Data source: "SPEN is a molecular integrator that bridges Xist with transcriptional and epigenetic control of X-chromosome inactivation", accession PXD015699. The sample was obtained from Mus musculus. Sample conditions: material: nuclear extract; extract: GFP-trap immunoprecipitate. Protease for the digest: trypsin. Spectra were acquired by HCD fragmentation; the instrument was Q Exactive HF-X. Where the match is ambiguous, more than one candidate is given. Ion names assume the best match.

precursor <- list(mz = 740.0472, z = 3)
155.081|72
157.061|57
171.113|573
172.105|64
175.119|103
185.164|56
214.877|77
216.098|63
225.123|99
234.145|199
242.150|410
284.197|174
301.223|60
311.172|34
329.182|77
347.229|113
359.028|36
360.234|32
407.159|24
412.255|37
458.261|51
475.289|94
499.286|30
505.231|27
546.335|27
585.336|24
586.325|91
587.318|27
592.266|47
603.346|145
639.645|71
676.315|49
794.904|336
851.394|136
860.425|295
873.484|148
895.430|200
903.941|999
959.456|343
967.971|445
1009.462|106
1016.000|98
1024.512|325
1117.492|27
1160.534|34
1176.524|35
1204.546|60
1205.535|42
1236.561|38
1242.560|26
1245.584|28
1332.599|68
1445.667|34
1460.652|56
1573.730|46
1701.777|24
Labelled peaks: y2 +SK = 234.145 | y3 +L = 347.229 | y4 +Q = 475.289 | y5 +Q = 603.346 | y8 +NGV = 873.484 | y15++ = 794.904 | y16++ +M = 860.425 | y17++ +S = 903.941 | y18++ +Q = 967.971 | y19++ +L = 1024.512 | b2 +AV = 171.113 | b3 +L = 284.197 | b4 +Q = 412.255 | b5 +S = 499.286 | y4-NH3 = 458.261 | y5-H2O = 585.336 | y5-NH3 = 586.325 | y17-NH3++ = 895.430 | y18-NH3++ = 959.456 | y19-NH3++ = 1016.000 | internal QS = 216.098 | internal LQ = 242.150 | internal LQS-H2O = 311.172 | internal LQS = 329.182
ID: AVLQSMSGRENATNGVQQLSK
Certainty: near certain
PTMs: none | Theoretical neutral mass: 2217.1172 Da | Error: +1.2 ppm | Bond coverage: 10 of 20 | Source protein: Chromodomain-helicase-DNA-binding protein 7 (Chd7, A2AJK6) | Taxon: Mus musculus | Residues the ladder does not order: A1-V2, S7-T13, N14-V16, S20-K21